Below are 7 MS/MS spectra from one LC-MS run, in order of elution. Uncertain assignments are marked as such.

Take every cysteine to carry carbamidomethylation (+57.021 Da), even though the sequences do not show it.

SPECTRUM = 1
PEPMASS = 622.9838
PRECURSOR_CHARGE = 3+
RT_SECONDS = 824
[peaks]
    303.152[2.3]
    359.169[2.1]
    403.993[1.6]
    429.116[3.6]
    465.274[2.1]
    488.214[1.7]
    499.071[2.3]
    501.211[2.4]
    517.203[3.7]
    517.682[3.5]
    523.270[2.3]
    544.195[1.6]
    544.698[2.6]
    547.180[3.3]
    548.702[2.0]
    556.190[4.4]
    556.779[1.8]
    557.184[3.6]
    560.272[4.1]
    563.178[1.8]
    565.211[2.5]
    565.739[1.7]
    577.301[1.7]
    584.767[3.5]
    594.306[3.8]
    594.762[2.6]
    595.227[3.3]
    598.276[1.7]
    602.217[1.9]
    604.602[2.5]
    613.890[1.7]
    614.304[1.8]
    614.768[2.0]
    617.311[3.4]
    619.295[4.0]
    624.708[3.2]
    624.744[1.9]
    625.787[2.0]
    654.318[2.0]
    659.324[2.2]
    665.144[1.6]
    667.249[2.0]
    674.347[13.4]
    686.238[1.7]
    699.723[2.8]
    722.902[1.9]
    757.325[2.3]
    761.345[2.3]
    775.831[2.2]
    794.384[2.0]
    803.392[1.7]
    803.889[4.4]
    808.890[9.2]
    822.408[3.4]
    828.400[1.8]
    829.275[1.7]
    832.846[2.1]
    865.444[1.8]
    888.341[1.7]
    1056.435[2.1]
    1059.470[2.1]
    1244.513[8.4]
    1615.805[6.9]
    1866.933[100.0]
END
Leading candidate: HITLENNENKPVTN[+0.9840]SR
Confidence: 0.60
Fragment annotation: 1866.933 [precursor] | 674.347 [y6] | 808.890 [y14++] | 560.272 [y5-NH3] | 822.408 [b7] | 617.311 [precursor-NH3+++] | 523.270 [y9++] | 465.274 [b4] | 359.169 [y3-H2O] | 794.384 [b14-H2O++] | 865.444 [y15++] | 577.301 [y5] | 803.392 [b14++]

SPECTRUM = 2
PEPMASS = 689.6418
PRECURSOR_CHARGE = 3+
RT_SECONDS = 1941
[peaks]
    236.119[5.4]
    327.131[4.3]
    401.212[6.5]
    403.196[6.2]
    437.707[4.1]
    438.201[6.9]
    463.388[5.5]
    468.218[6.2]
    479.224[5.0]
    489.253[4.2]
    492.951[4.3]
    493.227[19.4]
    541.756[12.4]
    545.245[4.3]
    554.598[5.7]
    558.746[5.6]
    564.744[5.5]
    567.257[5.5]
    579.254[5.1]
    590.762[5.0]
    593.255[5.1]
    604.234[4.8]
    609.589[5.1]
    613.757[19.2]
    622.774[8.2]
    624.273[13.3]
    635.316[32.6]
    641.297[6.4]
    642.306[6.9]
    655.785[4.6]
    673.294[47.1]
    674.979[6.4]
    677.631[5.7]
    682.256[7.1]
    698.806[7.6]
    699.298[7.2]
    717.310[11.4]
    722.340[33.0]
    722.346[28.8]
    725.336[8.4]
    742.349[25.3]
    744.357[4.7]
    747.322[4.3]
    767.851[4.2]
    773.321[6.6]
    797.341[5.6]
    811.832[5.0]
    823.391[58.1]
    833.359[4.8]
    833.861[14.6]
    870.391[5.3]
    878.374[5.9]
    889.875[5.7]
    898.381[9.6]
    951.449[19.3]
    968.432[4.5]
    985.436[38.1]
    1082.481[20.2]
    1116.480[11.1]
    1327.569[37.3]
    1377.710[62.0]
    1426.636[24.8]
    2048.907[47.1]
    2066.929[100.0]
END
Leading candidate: HTPGTFTN[+0.9840]QMQTSFSEPR
Confidence: 0.50
Close rivals: HTPGTFTNQ[+0.9840]MQTSFSEPR - 0.45
Fragment annotation, assuming the first: 2066.929 [precursor] | 823.391 [y7] | 673.294 [b12++] | 985.436 [b9] | 1327.569 [b12-H2O] | 635.316 [y5] | 722.346 [y6] | 742.349 [b7] | 1426.636 [y12] | 1082.481 [y9] | 493.227 [b9++] | 951.449 [y8] | 613.757 [b11-H2O++] | 833.861 [b15++] | 541.756 [y9++] | 1116.480 [b10] | 898.381 [b16++] | 622.774 [b11++] | 401.212 [y3] | 641.297 [b6] | 403.196 [y7-H2O++] | 889.875 [b16-NH3++] | 558.746 [b10++]

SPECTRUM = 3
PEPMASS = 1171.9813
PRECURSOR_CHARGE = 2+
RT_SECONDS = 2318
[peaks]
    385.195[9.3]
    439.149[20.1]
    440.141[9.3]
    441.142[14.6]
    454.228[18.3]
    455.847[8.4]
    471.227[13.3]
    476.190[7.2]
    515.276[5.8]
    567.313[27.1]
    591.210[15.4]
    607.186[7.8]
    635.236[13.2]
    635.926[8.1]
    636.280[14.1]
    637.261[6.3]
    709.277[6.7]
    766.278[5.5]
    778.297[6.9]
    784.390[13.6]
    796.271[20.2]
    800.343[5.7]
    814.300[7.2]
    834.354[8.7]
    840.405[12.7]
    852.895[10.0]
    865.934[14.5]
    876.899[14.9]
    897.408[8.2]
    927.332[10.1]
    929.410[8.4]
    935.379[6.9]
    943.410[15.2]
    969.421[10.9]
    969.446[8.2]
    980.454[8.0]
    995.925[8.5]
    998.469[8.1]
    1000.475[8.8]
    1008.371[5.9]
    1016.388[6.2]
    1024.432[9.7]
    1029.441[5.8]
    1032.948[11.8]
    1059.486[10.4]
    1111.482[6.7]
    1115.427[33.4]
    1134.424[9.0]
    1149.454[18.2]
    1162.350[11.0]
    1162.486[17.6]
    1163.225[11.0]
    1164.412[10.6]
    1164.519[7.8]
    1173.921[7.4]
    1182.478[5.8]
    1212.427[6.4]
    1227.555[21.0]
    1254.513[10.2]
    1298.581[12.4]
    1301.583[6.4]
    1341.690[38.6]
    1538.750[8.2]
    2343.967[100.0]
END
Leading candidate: FMCQGGDFTAGN[+0.9840]GTGGESIYGSK selected as M+1
Confidence: 0.90
Fragment annotation: 1115.427 [b10] | 567.313 [y5] | 1227.555 [y13] | 796.271 [b7] | 439.149 [b3] | 454.228 [y4] | 1162.486 [precursor-H2O++] | 943.410 [y20-H2O++] | 840.405 [y8] | 1298.581 [y14] | 998.469 [y10] | 980.454 [y10-H2O]

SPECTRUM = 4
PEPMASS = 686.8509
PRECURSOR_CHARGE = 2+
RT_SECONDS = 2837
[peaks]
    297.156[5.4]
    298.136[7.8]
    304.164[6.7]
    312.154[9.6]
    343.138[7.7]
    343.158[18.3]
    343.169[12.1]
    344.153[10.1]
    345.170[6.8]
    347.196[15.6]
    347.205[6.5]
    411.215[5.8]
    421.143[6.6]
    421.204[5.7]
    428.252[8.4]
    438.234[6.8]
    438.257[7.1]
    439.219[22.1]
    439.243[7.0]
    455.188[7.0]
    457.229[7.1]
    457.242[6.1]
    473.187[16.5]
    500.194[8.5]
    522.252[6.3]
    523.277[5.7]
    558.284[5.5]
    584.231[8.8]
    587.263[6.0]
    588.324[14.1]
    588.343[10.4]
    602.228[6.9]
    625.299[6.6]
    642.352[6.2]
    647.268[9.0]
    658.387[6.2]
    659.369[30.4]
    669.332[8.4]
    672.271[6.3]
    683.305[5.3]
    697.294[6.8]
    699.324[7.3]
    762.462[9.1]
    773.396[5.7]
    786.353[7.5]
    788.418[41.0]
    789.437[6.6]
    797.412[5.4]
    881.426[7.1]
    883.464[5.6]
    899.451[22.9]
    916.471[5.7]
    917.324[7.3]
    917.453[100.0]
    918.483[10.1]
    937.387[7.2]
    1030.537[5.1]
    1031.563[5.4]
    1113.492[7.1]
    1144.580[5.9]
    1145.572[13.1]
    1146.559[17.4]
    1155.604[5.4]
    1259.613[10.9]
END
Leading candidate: LNDLEEALQQ[+0.9840]AK
Confidence: 0.80
Close rivals: LNDLEEALQ[+0.9840]QAK - 0.15
Fragment annotation, assuming the first: 917.453 [y8] | 788.418 [y7] | 659.369 [y6] | 899.451 [y8-H2O] | 439.219 [b4-NH3] | 343.158 [b3] | 347.196 [y3] | 1145.572 [y10] | 1259.613 [y11] | 588.343 [y5] | 881.426 [b8-NH3] | 438.234 [b4-H2O] | 697.294 [b6-NH3] | 642.352 [y6-NH3] | 457.242 [y4-H2O] | 1030.537 [y9]

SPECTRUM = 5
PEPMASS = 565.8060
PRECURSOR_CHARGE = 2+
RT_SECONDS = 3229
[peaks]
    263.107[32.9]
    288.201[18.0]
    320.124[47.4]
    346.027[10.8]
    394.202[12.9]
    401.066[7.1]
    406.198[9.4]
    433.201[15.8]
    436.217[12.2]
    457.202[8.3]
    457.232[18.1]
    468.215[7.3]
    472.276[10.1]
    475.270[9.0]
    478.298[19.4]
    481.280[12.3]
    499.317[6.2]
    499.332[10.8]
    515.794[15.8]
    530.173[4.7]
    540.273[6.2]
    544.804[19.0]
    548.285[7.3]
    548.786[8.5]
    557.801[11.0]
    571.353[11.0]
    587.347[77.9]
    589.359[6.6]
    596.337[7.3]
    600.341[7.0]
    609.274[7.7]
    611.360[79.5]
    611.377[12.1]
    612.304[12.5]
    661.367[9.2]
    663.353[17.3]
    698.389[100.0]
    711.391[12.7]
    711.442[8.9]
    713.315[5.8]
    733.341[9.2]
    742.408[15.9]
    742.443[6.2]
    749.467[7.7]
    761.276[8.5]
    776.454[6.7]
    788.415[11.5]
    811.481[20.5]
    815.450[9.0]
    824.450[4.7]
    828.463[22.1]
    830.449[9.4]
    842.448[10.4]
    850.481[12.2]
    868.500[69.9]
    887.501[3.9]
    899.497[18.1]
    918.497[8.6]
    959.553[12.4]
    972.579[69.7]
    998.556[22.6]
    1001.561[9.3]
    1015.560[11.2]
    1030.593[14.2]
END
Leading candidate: DFGLSGH[+15.9949]ILR
Confidence: 0.65
Fragment annotation: 698.389 [y6] | 611.360 [y5] | 868.500 [y8] | 320.124 [b3] | 263.107 [b2] | 998.556 [y9-NH3] | 811.481 [y7] | 288.201 [y2] | 433.201 [b4] | 850.481 [y8-H2O] | 1015.560 [y9]

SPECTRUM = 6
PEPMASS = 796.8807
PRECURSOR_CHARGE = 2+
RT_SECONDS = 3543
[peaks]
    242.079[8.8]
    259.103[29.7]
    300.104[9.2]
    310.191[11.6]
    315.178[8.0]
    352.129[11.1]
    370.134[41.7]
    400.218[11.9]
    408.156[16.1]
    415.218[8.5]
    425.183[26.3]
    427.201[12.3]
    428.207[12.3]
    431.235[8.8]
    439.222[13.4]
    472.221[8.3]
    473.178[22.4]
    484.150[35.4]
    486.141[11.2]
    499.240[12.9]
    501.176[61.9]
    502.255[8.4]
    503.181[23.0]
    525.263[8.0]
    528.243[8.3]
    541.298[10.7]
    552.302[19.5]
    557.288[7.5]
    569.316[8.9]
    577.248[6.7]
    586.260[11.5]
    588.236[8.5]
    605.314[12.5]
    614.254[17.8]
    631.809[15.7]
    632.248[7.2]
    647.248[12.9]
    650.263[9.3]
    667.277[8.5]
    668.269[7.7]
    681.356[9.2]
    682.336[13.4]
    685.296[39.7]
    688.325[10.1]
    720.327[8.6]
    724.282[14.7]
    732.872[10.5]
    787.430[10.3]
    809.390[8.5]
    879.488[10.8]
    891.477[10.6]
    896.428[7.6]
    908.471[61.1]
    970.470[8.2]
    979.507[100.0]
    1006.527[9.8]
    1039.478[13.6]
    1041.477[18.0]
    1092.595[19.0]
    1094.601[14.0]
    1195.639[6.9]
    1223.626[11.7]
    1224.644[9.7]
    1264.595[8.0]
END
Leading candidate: SNGQ[-17.0265]MLAINEIYEK
Confidence: 0.45
Close rivals: SN[-17.0265]GQMLAINEIYEK - 0.30
Fragment annotation, assuming the first: 979.507 [y8] | 501.176 [b5] | 908.471 [y7] | 370.134 [b4] | 685.296 [b7] | 484.150 [b5-NH3] | 259.103 [b3] | 473.178 [a5] | 552.302 [y4] | 1092.595 [y9] | 1041.477 [b10] | 614.254 [b6] | 439.222 [y3] | 427.201 [int. Q[-17.0265]MLA] | 1223.626 [y10] | 586.260 [a6] | 352.129 [b4-H2O] | 681.356 [y5] | 242.079 [b3-NH3] | 667.277 [b7-H2O] | 668.269 [b7-NH3]

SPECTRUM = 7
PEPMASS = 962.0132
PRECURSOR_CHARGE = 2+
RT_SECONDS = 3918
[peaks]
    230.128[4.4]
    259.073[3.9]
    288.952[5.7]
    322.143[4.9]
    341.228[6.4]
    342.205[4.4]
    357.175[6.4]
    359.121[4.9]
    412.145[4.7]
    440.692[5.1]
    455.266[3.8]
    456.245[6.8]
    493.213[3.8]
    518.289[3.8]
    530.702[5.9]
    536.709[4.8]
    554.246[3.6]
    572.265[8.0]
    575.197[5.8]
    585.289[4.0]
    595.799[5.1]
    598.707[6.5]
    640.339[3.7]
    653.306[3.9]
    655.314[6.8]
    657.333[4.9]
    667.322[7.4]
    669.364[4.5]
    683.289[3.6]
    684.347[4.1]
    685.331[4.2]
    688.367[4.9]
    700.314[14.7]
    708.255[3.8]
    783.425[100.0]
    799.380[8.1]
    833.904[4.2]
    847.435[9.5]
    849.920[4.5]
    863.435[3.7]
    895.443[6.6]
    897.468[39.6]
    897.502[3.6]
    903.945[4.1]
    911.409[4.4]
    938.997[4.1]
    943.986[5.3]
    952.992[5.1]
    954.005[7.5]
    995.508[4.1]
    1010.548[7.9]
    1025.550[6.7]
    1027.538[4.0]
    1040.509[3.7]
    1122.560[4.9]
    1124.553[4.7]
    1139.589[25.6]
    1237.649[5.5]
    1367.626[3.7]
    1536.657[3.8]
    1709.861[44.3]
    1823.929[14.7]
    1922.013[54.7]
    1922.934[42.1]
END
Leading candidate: VLQ[+0.9840]NDIDLLNPPAELEK selected as M+1
Confidence: 0.90
Fragment annotation: 783.425 [y7] | 1922.013 [precursor] | 1709.861 [y15] | 897.468 [y8] | 1139.589 [b10] | 799.380 [b7] | 1010.548 [y9] | 667.322 [b6-NH3] | 456.245 [b4] | 1025.550 [b9] | 895.443 [b8-NH3] | 357.175 [int. LQ[+0.9840]N] | 952.992 [precursor-NH3++] | 359.121 [int. Q[+0.9840]ND] | 1122.560 [b10-NH3] | 342.205 [b3] | 684.347 [b6] | 518.289 [y4] | 554.246 [b5-NH3]

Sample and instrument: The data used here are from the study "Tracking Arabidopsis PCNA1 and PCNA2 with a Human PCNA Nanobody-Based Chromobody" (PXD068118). The origin of the sample is Arabidopsis thaliana. Sample details: material: flower buds; genotype: pPCNA1-PCNA1-TagRFP expressing; treatment: pull-down with RFP-Trap; extract: formaldehyde cross-linked RFP-Trap immunoprecipitate. Protein digestion was performed with trypsin. Mass spectrometer: timsTOF Pro 2.